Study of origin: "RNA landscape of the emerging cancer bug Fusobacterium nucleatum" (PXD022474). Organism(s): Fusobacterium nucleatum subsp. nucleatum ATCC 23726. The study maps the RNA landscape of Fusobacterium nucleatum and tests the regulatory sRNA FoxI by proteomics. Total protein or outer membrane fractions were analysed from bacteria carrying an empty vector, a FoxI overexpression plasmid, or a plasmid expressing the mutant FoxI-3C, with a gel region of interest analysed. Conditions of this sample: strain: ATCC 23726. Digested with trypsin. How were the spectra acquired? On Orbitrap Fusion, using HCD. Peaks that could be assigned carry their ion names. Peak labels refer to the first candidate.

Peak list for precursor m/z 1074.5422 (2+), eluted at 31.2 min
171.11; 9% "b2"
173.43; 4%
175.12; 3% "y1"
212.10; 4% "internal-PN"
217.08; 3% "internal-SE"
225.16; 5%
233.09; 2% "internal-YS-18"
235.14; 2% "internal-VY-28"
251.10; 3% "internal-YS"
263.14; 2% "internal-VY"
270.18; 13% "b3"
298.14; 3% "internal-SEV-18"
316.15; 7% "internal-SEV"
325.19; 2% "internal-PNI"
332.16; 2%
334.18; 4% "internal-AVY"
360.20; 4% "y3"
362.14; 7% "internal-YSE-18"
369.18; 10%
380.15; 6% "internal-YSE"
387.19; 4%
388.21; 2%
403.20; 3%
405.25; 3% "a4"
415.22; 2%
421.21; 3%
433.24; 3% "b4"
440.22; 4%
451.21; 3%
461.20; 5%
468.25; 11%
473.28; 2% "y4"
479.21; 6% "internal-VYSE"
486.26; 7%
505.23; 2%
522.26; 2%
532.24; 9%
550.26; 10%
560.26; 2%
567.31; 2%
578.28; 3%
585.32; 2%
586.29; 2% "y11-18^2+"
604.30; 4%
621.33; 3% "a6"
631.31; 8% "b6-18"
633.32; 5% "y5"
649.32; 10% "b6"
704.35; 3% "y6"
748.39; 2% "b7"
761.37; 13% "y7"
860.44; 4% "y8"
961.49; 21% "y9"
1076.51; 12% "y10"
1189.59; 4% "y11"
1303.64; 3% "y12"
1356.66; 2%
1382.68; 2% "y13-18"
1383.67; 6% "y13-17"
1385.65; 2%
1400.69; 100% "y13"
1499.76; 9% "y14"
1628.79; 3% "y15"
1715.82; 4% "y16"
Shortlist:
* VAVYSEVPNIDTVGAC[Carbamidomethyl]IGQR	99%
Modifications: carbamidomethylation on C16; Formula: C92H150N26O31S; Calculated monoisotopic mass: 2147.0681 Da; Precursor error: +0.8 ppm; Matched intensity: 75%; Cleavages seen: 17 of 19; Organism: Fusobacterium nucleatum